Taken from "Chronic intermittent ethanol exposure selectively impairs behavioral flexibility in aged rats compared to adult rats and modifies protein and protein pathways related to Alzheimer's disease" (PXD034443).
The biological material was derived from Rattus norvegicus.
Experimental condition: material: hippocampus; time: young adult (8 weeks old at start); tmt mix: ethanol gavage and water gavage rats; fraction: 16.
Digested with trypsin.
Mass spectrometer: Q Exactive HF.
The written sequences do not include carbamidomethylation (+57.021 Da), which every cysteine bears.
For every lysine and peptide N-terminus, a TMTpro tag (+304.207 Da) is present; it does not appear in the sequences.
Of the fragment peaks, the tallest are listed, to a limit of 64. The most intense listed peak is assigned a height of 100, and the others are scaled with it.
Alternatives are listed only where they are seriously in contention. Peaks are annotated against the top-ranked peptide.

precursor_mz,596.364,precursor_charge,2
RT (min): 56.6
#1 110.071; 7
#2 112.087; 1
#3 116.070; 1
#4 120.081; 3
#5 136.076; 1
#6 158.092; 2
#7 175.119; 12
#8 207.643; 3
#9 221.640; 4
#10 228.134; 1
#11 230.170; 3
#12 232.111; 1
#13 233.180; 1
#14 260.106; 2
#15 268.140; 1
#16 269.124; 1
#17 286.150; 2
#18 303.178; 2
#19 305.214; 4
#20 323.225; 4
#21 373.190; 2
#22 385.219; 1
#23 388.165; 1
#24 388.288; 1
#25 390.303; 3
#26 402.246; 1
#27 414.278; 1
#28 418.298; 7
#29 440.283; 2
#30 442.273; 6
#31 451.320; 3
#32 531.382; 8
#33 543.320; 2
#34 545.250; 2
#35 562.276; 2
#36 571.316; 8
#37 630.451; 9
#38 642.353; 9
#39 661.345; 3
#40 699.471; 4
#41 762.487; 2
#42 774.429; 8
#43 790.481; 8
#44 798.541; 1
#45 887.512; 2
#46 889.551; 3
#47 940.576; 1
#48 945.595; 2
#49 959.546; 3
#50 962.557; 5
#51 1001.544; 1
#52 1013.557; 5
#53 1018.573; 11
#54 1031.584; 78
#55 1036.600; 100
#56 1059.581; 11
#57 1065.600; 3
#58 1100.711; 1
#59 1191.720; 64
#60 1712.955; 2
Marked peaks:
175.119 y1
303.178 y2
402.246 y3
562.276 y4
661.345 y5
774.429 y6
418.298 b1
531.382 b2
630.451 b3
790.481 b4
889.551 b5
158.092 y1-NH3
286.150 y2-NH3
385.219 y3-NH3
545.250 y4-NH3
390.303 a1
762.487 a4
1191.720 parent
112.087 immonium R-NH3
305.214 intact tag
Candidates:
  ILVCVQR (prob. 0.85)
  LLVCVQR (prob. 0.15)
The I/L forms fit the peaks equally well.
Chemical formula: C46[13C]7H95N13[15N]2O13S; Calculated mass: 1190.7130 Da; Observed mass: 1190.713 Da; Stretches of unproven order: none